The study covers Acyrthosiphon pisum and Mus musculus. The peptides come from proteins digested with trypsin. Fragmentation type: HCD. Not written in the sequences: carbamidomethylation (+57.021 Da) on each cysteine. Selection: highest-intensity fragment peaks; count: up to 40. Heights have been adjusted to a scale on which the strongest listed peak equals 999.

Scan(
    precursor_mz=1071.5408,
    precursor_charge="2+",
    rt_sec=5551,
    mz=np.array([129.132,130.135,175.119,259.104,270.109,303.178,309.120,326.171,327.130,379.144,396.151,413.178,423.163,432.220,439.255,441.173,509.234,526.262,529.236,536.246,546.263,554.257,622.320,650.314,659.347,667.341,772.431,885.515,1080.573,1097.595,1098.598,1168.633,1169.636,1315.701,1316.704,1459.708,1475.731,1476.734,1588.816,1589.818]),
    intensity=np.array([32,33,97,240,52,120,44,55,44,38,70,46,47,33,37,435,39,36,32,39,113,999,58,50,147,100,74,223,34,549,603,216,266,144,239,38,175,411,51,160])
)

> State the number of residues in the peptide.
19 residues long.

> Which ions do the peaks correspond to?
y1 (175.119), int. SGN (259.104), b3 (270.109), y2 (303.178), b4-H2O (309.120), int. PDL (326.171), b4 (327.130), int. CFA (379.144), a5 (413.178), b5-H2O (423.163), y3 (432.220), int. PDLI (439.255), b5 (441.173), a6 (526.262), y4-NH3 (529.236), b6-H2O (536.246), y4 (546.263), b6 (554.257), b7-NH3 (650.314), y5 (659.347), b7 (667.341), y6 (772.431), y7 (885.515), y9-NH3 (1080.573), y9 (1097.595), y9 M+1 (1098.598), y10 (1168.633), y10 M+1 (1169.636), y11 (1315.701), y12 (1475.731), y13 (1588.816)

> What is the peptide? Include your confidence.
(pyro)-QASGNLLCFAPDLIINEQR - 99%

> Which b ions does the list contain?
b3, b4, b5, b6 and b7.

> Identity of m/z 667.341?
m/z 667.341 is b7: the first 7 residues (QASGNLL), charge 1+.

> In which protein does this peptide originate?
Glucocorticoid receptor (Nr3c1, P06537, Mus musculus), residues 630 to 648.

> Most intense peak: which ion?
The ion b6 gives the peak at m/z 554.257; it corresponds to the first 6 residues (QASGNL), charge 1+.